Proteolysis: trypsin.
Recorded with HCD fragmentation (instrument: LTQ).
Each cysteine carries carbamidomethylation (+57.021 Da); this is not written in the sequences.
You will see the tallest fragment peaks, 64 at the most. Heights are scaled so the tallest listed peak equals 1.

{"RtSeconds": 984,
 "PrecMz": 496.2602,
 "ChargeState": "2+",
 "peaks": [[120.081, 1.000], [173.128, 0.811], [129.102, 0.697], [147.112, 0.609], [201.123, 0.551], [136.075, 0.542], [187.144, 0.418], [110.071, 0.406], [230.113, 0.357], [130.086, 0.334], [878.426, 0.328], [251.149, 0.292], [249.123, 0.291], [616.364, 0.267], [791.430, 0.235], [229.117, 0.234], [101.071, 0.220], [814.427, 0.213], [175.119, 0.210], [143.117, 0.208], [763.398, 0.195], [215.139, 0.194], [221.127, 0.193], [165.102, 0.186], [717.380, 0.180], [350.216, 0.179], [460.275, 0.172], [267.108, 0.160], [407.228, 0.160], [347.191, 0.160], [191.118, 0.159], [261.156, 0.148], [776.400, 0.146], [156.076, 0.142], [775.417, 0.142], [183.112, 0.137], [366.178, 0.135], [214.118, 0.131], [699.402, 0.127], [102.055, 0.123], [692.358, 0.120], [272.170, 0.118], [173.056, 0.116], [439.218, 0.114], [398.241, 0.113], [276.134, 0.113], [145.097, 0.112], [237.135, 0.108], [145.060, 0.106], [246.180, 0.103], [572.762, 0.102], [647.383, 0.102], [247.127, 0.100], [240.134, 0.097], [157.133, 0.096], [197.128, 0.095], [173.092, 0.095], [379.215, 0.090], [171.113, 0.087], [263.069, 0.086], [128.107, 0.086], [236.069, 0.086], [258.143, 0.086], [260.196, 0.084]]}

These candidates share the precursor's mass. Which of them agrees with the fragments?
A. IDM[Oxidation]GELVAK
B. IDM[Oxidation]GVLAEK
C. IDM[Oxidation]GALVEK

Option B.

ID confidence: 0.99
Fragment matches:
imm. E 102.06
y1-18 129.10
y1-17 130.09
y1 147.11
a2 201.12
b2 229.12
y2-18 258.14
y3 347.19
y4 460.28
y6 616.36
y7-64 699.40
y7 763.40
y8-64 814.43
y8 878.43